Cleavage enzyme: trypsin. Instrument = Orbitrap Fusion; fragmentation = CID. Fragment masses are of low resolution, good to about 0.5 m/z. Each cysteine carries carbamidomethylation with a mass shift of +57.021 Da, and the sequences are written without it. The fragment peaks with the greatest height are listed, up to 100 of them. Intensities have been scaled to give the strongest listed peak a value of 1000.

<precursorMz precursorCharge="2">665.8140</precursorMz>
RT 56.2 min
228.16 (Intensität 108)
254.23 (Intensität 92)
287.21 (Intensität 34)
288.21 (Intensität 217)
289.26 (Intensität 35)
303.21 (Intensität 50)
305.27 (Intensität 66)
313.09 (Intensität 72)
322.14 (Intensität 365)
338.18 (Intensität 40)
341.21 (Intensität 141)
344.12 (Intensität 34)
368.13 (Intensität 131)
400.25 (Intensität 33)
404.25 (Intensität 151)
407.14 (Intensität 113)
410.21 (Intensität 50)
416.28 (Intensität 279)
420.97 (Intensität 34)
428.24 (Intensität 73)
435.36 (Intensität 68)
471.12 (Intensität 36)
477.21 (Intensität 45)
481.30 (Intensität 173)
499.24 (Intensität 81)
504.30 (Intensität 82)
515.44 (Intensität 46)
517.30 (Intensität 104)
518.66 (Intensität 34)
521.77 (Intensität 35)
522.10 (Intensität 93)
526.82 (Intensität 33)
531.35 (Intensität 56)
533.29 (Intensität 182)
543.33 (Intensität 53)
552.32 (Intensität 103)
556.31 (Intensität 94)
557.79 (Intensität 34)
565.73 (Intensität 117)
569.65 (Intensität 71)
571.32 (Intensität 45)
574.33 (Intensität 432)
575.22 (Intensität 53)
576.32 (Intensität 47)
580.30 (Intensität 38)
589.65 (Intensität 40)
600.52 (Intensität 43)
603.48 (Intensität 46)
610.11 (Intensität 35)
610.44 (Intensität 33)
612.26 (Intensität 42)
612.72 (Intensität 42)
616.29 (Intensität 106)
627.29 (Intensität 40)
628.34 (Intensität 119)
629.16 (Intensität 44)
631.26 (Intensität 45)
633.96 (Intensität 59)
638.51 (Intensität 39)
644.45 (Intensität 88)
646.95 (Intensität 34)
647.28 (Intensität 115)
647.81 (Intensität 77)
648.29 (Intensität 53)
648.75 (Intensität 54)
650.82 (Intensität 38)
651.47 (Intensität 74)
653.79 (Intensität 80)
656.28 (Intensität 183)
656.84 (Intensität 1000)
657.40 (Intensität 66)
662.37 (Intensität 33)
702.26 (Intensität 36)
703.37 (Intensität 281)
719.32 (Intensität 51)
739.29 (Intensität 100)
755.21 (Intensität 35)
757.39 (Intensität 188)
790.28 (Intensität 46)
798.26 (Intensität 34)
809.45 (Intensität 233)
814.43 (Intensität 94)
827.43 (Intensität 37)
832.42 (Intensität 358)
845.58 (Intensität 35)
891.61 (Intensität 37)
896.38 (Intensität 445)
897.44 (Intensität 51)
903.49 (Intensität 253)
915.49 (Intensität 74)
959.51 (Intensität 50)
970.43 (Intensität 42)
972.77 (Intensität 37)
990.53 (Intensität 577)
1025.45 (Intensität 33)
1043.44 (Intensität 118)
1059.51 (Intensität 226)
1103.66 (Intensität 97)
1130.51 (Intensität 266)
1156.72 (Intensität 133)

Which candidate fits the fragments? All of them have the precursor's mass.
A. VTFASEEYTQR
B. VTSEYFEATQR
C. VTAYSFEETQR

C
b and y ions matched: 6 for A, 10 for B and 14 for C.

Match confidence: secure, 99%
Explained peaks:
656.84 → p-H2O^2
896.38 → y7
1130.51 → y9
809.45 → y6
1059.51 → y8
533.29 → y4
404.25 → y3
565.73 → y9^2
616.29 → y10^2
254.23 → b3-H2O
504.30 → b5-H2O
435.36 → b4
897.44 → y7+i
303.21 → y2
662.37 → y5